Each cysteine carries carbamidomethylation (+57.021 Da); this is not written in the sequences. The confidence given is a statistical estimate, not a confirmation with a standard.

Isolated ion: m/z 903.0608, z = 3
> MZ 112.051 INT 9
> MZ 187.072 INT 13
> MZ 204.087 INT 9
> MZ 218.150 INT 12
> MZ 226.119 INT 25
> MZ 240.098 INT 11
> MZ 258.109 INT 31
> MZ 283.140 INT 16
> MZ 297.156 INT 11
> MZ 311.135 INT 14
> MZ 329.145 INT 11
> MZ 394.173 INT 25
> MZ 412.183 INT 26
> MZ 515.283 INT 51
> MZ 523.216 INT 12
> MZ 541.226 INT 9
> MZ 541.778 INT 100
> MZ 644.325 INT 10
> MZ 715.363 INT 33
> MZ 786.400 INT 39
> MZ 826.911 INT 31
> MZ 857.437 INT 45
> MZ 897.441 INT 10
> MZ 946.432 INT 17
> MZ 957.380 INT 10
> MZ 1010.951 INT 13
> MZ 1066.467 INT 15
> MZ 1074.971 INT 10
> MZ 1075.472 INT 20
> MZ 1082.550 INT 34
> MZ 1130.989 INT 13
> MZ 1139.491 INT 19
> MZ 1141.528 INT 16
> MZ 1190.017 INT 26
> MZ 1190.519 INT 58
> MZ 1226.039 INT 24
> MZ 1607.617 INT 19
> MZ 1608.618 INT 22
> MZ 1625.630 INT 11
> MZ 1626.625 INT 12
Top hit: EGAATEEEGT[Phospho]PKESEPQAAAEPAEAK
Certainty: confident
Mods: phosphorylation on T10; Molecular formula: C108H172N29O50P; Theoretical neutral mass: 2706.1545 Da; Backbone bonds with an ion: 13 of 25; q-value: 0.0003; Source protein: Brain acid soluble protein 1 (BASP1, P80723); Residues: 27-52; Precursor neutral mass: 2706.161 Da; Peptide ends: one end was not made by the enzyme
Fragment annotation: b2 = 187.072, y2 = 218.150, int PQ = 226.119, b3-H2O = 240.098, b3 = 258.109, int PQA = 297.156, b4-H2O = 311.135, b4 = 329.145, b5-H2O = 412.183, y5 = 515.283, b6-H2O = 541.226, y11^2+ = 541.778, y6 = 644.325, y7 = 715.363, y8 = 786.400, y16^2+ = 826.911, y9 = 857.437, b10-H3PO4 = 957.380, y20-NH3^2+ = 1066.467, y20^2+ = 1074.971, y20^2+ 13C = 1075.472, y11 = 1082.550, y21-NH3^2+ = 1130.989, y21^2+ = 1139.491, y22^2+ = 1190.017, y22^2+ 13C = 1190.519, b15-H2O = 1607.617, b15-H2O 13C = 1608.618, b15 = 1625.630, b15 13C = 1626.625

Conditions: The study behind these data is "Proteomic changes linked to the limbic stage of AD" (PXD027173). Taxon: Homo sapiens. Experimental condition: material: brain tissue, entorhinal cortex; clinical group: Alzheimer's disease (Braak stage III-IV); extract: Fe(III)-IMAC phosphopeptide enrichment. enzyme=trypsin. Instrument: Q Exactive HF; fragmentation: HCD.